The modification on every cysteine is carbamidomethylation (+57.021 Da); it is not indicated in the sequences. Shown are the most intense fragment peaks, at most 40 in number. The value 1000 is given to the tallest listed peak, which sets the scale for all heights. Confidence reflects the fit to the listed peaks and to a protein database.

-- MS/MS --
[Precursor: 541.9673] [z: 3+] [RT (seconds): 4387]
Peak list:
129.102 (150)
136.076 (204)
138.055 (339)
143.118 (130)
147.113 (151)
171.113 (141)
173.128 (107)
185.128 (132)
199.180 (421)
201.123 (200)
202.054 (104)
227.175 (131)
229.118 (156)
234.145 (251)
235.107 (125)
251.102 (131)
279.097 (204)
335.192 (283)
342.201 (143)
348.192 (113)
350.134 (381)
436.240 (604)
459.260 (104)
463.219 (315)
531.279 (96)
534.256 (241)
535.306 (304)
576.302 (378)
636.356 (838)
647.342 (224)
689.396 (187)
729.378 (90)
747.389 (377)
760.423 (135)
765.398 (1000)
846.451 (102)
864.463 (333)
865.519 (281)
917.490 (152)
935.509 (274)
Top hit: LLDYALAVETVTTSK (99%)
Molecular formula: C73H122N16O25 | Error: +2.1 ppm | Matched intensity: 83% | Protein match: ATP citrate synthase (acl1, A0A8S8ZNB4) | Order not fixed by the main ion series: Y4-A5
Fragment matches: 765.398 [y7]; 636.356 [y6]; 436.240 [y4]; 199.180 [a2]; 350.134 [int(DYA)]; 576.302 [b5]; 747.389 [y7-H2O]; 864.463 [y8]; 463.219 [int(LDYA)]; 535.306 [y5]; 335.192 [y3]; 935.509 [y9]; 234.145 [y2]; 136.076 [immonium Y]; 279.097 [int(DY)]; 201.123 [int(TV)]; 229.118 [int(LD)]; 917.490 [y9-H2O]; 147.113 [y1]; 129.102 [y1-H2O]; 342.201 [b3]; 171.113 [int(AV)]; 760.423 [b7]; 185.128 [int(AL)]; 227.175 [b2]; 251.102 [int(DY-CO)]; 143.118 [int(AV-CO)]; 235.107 [int(YA)]; 348.192 [int(YAL)]; 173.128 [int(TV-CO)]; 846.451 [y8-H2O]

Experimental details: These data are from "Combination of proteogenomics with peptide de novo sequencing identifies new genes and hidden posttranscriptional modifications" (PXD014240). The sample was sourced from Sordaria macrospora. Sample conditions: strain: R19027 (wild type); genotype: wild type; genome: PRJNA391581; material: mycelium; time: 7 days; medium: BMM liquid medium; method: trypsin digestion, pH 8. Digestion was done with trypsin.